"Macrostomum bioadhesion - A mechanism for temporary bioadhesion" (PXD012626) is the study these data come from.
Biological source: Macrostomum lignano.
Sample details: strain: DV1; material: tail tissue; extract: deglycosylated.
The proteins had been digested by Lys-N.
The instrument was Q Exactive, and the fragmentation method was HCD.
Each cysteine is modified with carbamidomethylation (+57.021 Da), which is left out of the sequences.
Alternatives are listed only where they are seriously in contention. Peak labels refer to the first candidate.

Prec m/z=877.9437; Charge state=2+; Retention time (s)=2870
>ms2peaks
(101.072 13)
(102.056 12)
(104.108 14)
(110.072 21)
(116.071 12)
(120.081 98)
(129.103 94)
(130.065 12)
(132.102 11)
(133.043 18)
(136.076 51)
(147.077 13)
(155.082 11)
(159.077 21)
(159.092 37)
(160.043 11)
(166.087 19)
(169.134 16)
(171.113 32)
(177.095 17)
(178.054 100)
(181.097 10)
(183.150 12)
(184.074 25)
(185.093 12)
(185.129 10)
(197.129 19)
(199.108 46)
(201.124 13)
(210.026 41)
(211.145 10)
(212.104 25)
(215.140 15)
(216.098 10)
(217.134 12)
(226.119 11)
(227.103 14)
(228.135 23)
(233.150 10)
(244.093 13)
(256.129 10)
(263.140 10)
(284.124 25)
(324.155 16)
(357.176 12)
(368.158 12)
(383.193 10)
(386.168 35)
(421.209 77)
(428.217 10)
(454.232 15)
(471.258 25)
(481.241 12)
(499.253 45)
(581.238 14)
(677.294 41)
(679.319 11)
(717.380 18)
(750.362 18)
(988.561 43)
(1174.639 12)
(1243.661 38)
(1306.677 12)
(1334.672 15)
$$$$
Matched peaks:
166.087 → y1
324.155 → y3
421.209 → y4
581.238 → y5
988.561 → b8
1174.639 → b9
1334.672 → b10
1306.677 → a10
256.129 → internal-PTG
101.072 → Q immonium
120.081 → F immonium
133.043 → C(cam) immonium
159.092 → W immonium
First choice: KRTIQFVDWCPTGF
Match probability: 90%
Mods: only the fixed ones
Chemical formula: C81H119N21O21S
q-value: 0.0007
Residues whose order the peaks leave open: K1-D8, T12-G13